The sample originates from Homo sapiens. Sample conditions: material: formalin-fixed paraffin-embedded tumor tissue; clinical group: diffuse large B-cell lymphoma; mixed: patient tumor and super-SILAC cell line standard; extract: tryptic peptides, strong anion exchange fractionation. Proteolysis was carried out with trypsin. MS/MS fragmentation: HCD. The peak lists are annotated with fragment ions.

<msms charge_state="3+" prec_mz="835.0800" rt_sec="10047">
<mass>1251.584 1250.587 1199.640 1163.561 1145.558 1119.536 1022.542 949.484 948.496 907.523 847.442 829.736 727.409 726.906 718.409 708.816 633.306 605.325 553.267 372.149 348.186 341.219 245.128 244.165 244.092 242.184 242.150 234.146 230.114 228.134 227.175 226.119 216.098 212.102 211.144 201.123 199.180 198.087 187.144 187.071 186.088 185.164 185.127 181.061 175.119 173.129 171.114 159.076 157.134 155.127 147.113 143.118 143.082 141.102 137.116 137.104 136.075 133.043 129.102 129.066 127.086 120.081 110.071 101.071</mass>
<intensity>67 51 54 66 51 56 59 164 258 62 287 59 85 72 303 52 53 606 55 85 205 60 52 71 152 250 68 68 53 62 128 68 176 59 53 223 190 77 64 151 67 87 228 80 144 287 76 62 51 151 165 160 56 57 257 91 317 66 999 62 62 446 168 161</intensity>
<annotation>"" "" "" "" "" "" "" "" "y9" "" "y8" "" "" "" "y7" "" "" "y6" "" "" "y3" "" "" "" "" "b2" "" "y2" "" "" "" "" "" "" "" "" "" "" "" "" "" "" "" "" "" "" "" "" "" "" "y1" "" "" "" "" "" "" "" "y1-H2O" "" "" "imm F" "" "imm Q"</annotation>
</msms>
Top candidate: LKPFFEGMSQSSSQTEIGSLNSK via the M+1 peak, strong, 90%
PTMs: none | Calculated mass: 2501.2108 Da | Taxon: Homo sapiens | Order not shown by the fragments: L1-K2, P3-Q14, G18-L20